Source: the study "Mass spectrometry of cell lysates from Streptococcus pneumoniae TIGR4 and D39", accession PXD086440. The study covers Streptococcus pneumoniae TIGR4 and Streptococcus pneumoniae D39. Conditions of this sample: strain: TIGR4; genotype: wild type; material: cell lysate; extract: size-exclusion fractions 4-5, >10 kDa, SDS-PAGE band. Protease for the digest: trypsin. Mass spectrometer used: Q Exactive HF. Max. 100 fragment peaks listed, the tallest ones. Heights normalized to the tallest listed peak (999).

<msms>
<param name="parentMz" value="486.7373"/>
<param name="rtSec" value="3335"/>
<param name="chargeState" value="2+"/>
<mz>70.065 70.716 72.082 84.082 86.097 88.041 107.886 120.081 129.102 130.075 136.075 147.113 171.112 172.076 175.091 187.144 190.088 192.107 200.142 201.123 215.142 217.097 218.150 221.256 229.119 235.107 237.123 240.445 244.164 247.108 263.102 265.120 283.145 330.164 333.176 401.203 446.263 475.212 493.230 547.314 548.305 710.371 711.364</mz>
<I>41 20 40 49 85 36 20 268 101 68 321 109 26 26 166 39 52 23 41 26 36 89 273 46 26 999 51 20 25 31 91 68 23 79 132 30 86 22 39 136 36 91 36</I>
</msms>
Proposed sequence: DFYTLDAK - 99%
Calculated monoisotopic mass: 971.4600 Da
Share of listed intensity explained: 78%
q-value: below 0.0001
Protein match: ABC transporter, ATP-binding protein (SPD_0671, A0A0H2ZN36)
Position in protein: 133-140
Species: Streptococcus pneumoniae
Neutral mass: 971.460 Da
Assigned peaks: y_1 (147.113); y_2 (218.150); y_3 (333.176); y_4 (446.263); y_5 (547.314); y_6 (710.371); b_2 (263.102); y_1-H2O (129.102); y_2-NH3 (201.123); a_1 (88.041); a_2 (235.107); internal LD (229.119); internal YT-CO (237.123); internal YT-H2O (247.108); internal YT (265.120); internal TLD (330.164); internal TLDA (401.203); internal YTLD (493.230); K-NH3 immonium (84.082); L/I immonium (86.097); F immonium (120.081); Y immonium (136.075)